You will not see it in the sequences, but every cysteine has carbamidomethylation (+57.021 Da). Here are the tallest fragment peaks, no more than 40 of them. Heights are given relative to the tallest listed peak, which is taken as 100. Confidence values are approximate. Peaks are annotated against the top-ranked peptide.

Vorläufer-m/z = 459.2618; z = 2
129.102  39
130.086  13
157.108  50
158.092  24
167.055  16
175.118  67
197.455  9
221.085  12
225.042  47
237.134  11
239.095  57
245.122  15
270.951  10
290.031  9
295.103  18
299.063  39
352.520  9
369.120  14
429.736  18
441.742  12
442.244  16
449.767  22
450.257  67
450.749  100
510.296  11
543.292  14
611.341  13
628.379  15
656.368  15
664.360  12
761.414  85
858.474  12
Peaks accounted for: 175.118 = y1 +R, 664.360 = y6, 761.414 = y7 +P, 442.244 = b4, 543.292 = b5 +T, 656.368 = b6 +L, 157.108 = y1-H2O, 158.092 = y1-NH3, 245.122 = y2-NH3, 237.134 = b2-NH3, 628.379 = a6, 450.257 = precursor-H2O(2+), 450.749 = precursor-NH3(2+)
Best match: RPTSTLSR
Match confidence: 0.99
Theoretical neutral mass: 916.5090 Da
Error: +0.0 ppm
Source protein: Uncharacterized protein (DDB_G0272502, Q8T268)
Organism: Dictyostelium discoideum
Neutral mass: 916.509 Da
Residues whose order the peaks leave open: T3-S4

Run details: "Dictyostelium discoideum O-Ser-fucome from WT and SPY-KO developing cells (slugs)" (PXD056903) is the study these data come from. The sample under study is from Dictyostelium discoideum. Sample conditions: strain: AX3; genotype: wild type; treatment: immunoprecipitation with anti-O-Ser-fucose antibody; extract: anti-FOS immunoprecipitate. Proteins were digested with trypsin. Data were collected with HCD fragmentation on Q Exactive Plus.